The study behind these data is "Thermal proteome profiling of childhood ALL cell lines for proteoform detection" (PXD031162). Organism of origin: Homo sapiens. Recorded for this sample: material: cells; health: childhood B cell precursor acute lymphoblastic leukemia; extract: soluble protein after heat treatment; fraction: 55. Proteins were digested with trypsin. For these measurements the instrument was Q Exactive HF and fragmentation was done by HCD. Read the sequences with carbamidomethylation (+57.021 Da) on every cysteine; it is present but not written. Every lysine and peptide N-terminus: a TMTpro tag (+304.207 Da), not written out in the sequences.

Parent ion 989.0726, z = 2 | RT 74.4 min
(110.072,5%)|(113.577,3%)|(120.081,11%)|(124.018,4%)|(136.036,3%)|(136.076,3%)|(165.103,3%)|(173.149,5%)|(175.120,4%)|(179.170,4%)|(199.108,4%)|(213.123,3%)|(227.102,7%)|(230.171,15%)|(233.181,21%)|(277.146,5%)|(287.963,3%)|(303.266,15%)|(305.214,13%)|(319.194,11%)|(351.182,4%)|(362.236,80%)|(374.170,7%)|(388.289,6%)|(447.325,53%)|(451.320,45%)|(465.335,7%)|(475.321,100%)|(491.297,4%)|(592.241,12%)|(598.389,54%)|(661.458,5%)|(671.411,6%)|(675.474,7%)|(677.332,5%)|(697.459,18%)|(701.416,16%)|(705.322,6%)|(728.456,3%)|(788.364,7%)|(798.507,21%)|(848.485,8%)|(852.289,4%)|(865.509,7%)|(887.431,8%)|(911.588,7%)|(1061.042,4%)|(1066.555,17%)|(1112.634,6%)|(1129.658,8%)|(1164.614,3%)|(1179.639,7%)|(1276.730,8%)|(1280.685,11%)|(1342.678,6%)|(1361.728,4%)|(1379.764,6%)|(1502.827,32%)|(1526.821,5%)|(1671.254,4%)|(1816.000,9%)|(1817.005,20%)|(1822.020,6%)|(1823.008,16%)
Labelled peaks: 451.320 is y1+, 598.389 is y2+, 697.459 is y3+, 798.507 is y4+, 911.588 is y5+, 1129.658 is y6+, 1276.730 is y7+, 1502.827 is y9+, 362.236 is b1+, 475.321 is b2+, 701.416 is b4+, 848.485 is b5+, 1066.555 is b6+, 1179.639 is b7+, 1280.685 is b8+, 1379.764 is b9+, 1526.821 is b10+, 1112.634 is y6-NH3+, 447.325 is a2+, 199.108 is int(PE-CO), 227.102 is int(PE), 374.170 is int(PEF), 592.241 is int(PEFW(diox)), 705.322 is int(PEFW(diox)L), 120.081 is Imm-F, 305.214 is cleaved tag
Top hit: GIPEFW(diox)LTVFK [very likely]
Modifications: dioxidation on W6; Chemical formula: C84[13C]14H147N15[15N]4O23; Share of listed intensity explained: 69%; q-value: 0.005; Protein: Nucleosome assembly protein 1-like 1 (NAP1L1, P55209); Protein positions: 166-176; Taxon: Homo sapiens; Observed mass: 1976.131 Da; Order not fixed by the main ion series: P3-E4